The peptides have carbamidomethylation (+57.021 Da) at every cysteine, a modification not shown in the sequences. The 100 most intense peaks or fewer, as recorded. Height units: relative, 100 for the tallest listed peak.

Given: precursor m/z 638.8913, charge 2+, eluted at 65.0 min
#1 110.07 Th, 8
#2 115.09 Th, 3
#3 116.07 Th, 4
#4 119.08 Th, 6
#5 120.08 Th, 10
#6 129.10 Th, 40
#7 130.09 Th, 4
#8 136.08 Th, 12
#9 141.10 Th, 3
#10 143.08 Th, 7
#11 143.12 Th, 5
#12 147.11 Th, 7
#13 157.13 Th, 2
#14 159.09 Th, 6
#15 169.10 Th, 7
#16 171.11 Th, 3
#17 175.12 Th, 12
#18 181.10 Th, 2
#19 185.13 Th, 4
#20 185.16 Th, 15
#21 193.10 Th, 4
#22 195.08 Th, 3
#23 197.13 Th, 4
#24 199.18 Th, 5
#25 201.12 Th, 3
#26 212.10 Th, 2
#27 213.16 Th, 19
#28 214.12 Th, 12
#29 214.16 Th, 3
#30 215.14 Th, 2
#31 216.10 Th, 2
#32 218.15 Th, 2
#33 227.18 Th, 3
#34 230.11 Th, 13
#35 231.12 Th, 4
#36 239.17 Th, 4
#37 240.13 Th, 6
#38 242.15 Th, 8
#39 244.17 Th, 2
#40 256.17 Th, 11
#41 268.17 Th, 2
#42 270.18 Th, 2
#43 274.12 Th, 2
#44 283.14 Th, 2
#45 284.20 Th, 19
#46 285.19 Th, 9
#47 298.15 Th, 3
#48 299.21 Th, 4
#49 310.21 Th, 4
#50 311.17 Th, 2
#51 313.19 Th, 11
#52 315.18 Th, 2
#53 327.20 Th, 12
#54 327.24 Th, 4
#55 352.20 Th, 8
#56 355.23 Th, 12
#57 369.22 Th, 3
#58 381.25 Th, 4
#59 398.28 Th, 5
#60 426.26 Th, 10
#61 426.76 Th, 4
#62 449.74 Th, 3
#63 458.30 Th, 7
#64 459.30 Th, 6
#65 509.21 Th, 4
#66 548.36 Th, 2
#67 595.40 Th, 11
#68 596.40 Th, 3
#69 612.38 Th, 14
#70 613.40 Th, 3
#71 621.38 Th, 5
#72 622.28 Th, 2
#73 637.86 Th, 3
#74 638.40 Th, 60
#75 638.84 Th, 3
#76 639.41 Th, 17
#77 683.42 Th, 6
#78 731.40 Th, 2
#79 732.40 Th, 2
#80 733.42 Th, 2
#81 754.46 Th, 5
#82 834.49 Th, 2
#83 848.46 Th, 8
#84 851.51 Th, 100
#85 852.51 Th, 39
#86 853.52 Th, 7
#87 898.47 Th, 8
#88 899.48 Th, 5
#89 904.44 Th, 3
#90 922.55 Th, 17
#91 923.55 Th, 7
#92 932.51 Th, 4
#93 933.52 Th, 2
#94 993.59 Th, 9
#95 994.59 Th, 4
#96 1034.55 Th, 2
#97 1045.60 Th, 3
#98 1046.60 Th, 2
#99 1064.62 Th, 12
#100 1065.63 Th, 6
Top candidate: VLAAAPAAPVVAAR (99%)
Modified residues: none | Formula: C58H101N17O15 | Intensity explained: 47% | Organism: Tenebrio molitor | Observed mass: 1275.768 Da
What each peak is: 175.12 is y1; 612.38 is y6; 683.42 is y7; 754.46 is y8; 851.51 is y9; 426.26 is y9++; 922.55 is y10; 993.59 is y11; 1064.62 is y12; 213.16 is b2; 284.20 is b3; 355.23 is b4; 834.49 is y9-NH3; 185.16 is a2; 327.24 is a4; 214.12 is int AAA; 240.13 is int AAP; 242.15 is int VAA; 256.17 is int LAA; 268.17 is int APV; 270.18 is int VVA; 311.17 is int AAAP; 327.20 is int LAAA; 426.76 is y9++ iso1; 852.51 is y9 iso1; 853.52 is y9 iso2; 923.55 is y10 iso1; 994.59 is y11 iso1; 1065.63 is y12 iso1

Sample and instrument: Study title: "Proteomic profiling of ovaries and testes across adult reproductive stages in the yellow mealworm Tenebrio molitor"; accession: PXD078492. The sample was sourced from Tenebrio molitor. Digestion of the proteins employed trypsin. For these measurements the instrument was Q Exactive HF and fragmentation was done by HCD.